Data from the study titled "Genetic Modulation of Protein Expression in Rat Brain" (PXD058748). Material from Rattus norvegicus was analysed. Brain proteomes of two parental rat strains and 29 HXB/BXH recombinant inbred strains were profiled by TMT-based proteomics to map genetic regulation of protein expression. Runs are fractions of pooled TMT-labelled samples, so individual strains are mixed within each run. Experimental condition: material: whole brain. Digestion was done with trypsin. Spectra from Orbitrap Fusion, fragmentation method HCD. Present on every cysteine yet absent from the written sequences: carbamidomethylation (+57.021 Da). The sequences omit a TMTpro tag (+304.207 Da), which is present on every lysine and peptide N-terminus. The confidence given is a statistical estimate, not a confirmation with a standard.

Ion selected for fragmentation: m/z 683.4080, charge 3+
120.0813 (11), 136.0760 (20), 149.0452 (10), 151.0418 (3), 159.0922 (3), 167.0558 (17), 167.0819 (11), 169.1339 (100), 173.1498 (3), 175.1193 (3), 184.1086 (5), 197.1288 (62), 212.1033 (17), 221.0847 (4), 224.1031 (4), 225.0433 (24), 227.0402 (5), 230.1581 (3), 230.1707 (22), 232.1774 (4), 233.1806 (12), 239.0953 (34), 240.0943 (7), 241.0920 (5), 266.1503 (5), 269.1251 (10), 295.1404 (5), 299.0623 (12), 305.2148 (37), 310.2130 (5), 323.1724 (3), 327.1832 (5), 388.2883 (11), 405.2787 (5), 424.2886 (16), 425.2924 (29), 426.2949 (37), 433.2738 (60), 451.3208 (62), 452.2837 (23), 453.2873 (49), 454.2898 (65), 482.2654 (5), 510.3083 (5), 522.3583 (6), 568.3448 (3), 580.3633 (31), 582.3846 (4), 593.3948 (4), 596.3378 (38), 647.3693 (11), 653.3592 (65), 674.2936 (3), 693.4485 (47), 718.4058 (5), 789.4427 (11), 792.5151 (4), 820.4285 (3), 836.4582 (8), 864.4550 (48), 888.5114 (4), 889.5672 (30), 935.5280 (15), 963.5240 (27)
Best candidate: QYGPNVPVPVLEK
ID confidence: confident
Formula: C83[13C]14H156N18[15N]4O25
Calculated monoisotopic mass: 2047.1963 Da
Error: +2.9 ppm
Share of listed intensity explained: 43%
Cleavages seen: 10 of 12
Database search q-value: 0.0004
Residues the ladder does not order: P4-N5, P7-V8
Fragment assignments: 451.3208: y1 | 580.3633: y2 | 693.4485: y3 | 792.5151: y4 | 889.5672: y5 | 433.2738: b1 | 596.3378: b2 | 653.3592: b3 | 864.4550: b5 | 963.5240: b6 | 405.2787: a1 | 568.3448: a2 | 836.4582: a5 | 935.5280: a6 | 269.1251: internal-GPN | 310.2130: internal-PVL | 136.0760: Imm-Y | 305.2148: whole tag